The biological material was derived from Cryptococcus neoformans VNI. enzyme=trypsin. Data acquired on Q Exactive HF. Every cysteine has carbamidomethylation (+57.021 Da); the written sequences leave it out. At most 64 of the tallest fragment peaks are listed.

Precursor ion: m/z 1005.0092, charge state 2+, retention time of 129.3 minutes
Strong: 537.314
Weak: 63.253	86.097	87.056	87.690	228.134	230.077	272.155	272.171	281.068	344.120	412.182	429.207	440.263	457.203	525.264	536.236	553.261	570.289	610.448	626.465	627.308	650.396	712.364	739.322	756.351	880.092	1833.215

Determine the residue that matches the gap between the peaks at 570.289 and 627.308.
It works out to 57.019, which fits glycine (G) (residue mass 57.021).

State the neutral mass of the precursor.
2008.004 Da; that is (m/z − 1.00728) times 2.

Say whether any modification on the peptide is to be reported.
No, nothing to report.

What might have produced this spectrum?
{"DNNLLGEFDLNNIPPAPR": "confident, 99%"}

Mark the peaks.
537.314 (y5), 457.203 (b4), 272.171 (y2), 344.120 (b3), 230.077 (b2), 440.263 (y4), 570.289 (b5), 429.207 (a4), 553.261 (b5-NH3), 86.097 (Imm-L/I), 650.396 (y6), 87.056 (Imm-N), 627.308 (b6), 739.322 (b7-NH3), 228.134 (internal NL), 756.351 (b7)

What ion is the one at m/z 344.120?
The peak at m/z 344.120 comes from b3, that is, the first 3 residues (DNN), charge 1+.

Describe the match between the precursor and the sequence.
The calculated m/z is 1005.0080, so the error is +1.2 ppm.

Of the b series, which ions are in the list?
b2, b3, b4, b5, b6 and b7.

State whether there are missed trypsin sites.
No, none.